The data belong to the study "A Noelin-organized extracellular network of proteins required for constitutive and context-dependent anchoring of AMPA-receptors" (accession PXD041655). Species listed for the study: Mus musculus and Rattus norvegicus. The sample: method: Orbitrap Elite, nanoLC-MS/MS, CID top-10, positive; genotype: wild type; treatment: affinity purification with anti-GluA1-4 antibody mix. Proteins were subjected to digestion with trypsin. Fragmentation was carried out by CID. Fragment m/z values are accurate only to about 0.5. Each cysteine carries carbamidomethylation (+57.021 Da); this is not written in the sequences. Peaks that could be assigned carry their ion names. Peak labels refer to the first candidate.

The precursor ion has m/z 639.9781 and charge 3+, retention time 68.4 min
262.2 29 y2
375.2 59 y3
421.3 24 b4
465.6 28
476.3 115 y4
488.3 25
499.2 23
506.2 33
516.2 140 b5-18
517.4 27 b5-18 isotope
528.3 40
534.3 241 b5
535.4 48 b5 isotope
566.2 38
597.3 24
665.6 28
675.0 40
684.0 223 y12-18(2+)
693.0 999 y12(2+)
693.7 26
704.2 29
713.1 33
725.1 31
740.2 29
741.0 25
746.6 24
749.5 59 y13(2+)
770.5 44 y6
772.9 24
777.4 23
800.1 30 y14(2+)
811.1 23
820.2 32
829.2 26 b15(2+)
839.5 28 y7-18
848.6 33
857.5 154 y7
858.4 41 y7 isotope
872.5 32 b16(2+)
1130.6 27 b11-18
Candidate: GFN[Deamidated]TLPSTEISMYTLSR
Est. probability: 95%
Bonds covered: 9 of 16
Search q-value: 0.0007